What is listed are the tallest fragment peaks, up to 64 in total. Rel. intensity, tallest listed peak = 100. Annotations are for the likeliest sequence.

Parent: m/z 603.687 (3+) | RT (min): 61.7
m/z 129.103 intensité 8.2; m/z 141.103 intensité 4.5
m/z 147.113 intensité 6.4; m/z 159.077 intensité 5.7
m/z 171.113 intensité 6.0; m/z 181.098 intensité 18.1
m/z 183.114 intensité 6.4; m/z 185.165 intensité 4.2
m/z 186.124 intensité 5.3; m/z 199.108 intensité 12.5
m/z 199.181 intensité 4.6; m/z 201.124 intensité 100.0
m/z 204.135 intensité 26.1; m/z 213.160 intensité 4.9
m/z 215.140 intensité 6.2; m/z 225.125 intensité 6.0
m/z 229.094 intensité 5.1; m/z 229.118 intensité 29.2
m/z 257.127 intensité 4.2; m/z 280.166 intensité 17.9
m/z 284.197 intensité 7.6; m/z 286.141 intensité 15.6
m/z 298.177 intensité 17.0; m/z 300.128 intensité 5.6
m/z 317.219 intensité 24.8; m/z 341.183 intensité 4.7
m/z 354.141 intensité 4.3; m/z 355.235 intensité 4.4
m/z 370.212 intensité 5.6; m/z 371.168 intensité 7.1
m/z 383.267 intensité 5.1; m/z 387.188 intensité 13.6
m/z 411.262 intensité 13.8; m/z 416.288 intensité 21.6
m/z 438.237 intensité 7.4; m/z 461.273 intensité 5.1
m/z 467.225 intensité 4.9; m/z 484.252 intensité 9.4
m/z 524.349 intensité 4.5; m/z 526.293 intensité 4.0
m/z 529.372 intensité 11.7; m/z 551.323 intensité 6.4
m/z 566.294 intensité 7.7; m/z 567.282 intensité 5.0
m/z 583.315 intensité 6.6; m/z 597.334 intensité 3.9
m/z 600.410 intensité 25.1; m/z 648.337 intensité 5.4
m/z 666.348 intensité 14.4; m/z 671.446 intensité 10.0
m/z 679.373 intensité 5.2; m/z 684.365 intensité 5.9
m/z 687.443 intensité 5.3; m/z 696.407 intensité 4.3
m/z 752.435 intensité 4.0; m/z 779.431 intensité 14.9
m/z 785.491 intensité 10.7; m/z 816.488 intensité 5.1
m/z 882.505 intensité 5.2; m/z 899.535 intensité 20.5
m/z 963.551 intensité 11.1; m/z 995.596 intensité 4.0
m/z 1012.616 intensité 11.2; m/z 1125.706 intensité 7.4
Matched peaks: 201.12 = a2 | 229.12 = b2 | 204.14 = y2 | 600.41 = y6 | 317.22 = y3 | 416.29 = y4 | 899.54 = y9 | 181.10 = internal TP-H2O | 280.17 = internal PTV-H2O | 298.18 = internal PTV | 286.14 = b3 | 779.43 = b8-H2O | 666.35 = b7-H2O | 411.26 = internal PTVL | 387.19 = b4 | 199.11 = internal TP | 529.37 = y5 | 1012.62 = y10 | 785.49 = y8 | 671.45 = y7 | 129.10 = y1-H2O | 284.20 = internal AIV | 1125.71 = y11 | 371.17 = internal NNAA | 147.11 = y1 | 171.11 = internal LG | 684.37 = b7 | 159.08 = internal GT | 370.21 = internal NAAI | 186.12 = y2-H2O | 882.51 = y9-NH3 | 229.09 = internal NN | 383.27 = internal IVIG | 567.28 = b6-H2O | 213.16 = internal VL | 524.35 = internal PTVLI | 355.24 = internal AAIV | 185.17 = internal VL-CO | 257.13 = internal NAA | 995.60 = y10-NH3
Matches:
* DLGTPTVLINNAAIVIGK 0.99
Chemical formula: C81H141N21O25
Share of listed intensity explained: 80%
Protein match: Ketoreductase domain-containing protein (FUG_LOCUS289683, A0A2H3FUH8)
Protein's organism: Gibberella zeae
Neutral mass: 1808.039 Da
Order taken from the database: D1-L2, P5-V7

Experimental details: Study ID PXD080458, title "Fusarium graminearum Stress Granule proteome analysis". The sample was obtained from Fusarium graminearum. Sample details: extract: stress granule-enriched fraction. The peptides result from digestion with trypsin. Measurements were performed with Q Exactive as the instrument.